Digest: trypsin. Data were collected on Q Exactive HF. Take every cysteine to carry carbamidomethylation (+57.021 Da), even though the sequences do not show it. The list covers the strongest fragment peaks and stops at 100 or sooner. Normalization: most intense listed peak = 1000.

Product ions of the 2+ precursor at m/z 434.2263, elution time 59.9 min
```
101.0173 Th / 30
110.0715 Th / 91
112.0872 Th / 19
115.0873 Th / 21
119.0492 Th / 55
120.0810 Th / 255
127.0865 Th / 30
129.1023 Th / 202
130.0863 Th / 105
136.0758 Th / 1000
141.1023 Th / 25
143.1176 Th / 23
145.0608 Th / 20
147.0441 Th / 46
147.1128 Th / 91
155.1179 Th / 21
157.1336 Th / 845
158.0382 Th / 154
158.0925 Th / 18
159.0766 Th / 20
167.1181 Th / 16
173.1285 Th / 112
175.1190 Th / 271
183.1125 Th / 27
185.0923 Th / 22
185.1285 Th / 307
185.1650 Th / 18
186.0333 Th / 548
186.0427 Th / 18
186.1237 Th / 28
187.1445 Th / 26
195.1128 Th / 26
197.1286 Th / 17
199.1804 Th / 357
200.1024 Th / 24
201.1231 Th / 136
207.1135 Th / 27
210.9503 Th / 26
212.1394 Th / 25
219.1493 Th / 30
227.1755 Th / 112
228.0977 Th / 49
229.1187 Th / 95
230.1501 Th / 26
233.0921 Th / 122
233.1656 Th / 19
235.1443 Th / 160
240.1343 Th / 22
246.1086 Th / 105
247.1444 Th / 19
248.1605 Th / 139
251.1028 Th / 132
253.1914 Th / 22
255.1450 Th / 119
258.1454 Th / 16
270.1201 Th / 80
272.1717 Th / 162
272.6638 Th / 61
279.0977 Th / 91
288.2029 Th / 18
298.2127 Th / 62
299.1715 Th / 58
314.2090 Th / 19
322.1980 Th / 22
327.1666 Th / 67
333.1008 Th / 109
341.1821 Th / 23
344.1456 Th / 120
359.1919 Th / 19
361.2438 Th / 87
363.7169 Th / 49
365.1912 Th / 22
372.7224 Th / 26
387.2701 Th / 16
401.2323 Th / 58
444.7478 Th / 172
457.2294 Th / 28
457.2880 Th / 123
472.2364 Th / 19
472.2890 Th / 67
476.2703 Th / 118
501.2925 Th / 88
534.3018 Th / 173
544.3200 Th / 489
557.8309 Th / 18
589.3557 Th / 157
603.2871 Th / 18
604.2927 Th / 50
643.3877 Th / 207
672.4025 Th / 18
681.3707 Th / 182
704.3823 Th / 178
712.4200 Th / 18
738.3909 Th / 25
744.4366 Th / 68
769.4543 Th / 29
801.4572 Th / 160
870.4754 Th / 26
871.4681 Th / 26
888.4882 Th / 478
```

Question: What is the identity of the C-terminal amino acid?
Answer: K (lysine).

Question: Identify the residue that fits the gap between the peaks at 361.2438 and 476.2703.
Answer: gap=115.0265; residue=aspartate (D); residue mass=115.0269

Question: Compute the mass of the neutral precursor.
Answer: The m/z less the proton mass (1.00728), all multiplied by 2, is 866.438 Da.

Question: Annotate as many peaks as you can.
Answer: [(136.0758, "Imm-Y"), (129.1023, "y1-H2O+"), (704.3823, "y6+"), (589.3557, "y5+"), (248.1605, "y2+"), (251.1028, "a2+"), (344.1456, "internal DID"), (476.2703, "y4+"), (130.0863, "y1-NH3+"), (147.1128, "y1+"), (279.0977, "b2+"), (361.2438, "y3+"), (457.2294, "internal DIDL"), (230.1501, "y2-H2O+")]

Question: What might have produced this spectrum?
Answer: YDIDLTK - 99%

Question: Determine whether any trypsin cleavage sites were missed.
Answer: Zero missed sites.

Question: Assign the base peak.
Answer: At m/z 136.0758: Imm-Y, corresponding to the immonium ion of tyrosine.